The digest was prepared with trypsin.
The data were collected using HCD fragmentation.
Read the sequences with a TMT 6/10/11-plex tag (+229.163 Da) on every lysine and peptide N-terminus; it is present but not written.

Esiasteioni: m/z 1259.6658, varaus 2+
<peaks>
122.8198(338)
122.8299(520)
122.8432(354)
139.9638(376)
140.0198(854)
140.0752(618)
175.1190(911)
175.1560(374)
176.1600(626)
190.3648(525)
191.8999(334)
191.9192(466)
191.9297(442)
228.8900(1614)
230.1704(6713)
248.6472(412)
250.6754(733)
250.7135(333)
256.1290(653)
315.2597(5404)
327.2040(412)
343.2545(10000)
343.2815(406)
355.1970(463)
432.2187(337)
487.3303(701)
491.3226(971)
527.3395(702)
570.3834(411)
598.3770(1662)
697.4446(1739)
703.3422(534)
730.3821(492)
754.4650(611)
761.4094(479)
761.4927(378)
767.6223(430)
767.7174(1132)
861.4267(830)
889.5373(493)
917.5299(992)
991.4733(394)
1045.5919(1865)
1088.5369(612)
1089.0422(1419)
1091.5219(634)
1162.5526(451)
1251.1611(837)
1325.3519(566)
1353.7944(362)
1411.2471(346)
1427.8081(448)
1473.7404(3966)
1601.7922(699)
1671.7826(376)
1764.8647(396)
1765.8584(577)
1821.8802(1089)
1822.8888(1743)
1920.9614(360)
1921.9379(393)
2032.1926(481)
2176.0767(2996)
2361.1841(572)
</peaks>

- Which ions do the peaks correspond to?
  175.1190 is y1; 432.2187 is y3; 730.3821 is y6; 861.4267 is y7; 1091.5219 is y9; 1162.5526 is y10; 1473.7404 is y13; 1601.7922 is y14; 1764.8647 is y15; 1821.8802 is y16; 1920.9614 is y17; 2176.0767 is y20; 1088.5369 is y20++; 343.2545 is b1; 527.3395 is b3; 598.3770 is b4; 697.4446 is b5; 754.4650 is b6; 917.5299 is b7; 1045.5919 is b8; 1427.8081 is b12; 315.2597 is a1; 570.3834 is a4; 889.5373 is a7; 1251.1611 is precursor-NH3++; 256.1290 is internal PSA; 355.1970 is internal PSAV; 230.1704 is tag ion; 1089.0422 is y20++ 13C; 1765.8584 is y15 13C; 1822.8888 is y16 13C

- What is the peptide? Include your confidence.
  IPSAVGYQPTLATEMGQLQER - 99%

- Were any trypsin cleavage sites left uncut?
  Zero.

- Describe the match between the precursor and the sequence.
  The m/z calculates to 1259.6623, so the error is +2.8 ppm.

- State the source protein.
  ATP synthase subunit beta (atpD, A0A171J9P8), residues 268 to 288.

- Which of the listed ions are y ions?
  y1, y3, y6, y7, y9, y10, y13, y14, y15, y16, y17 and y20.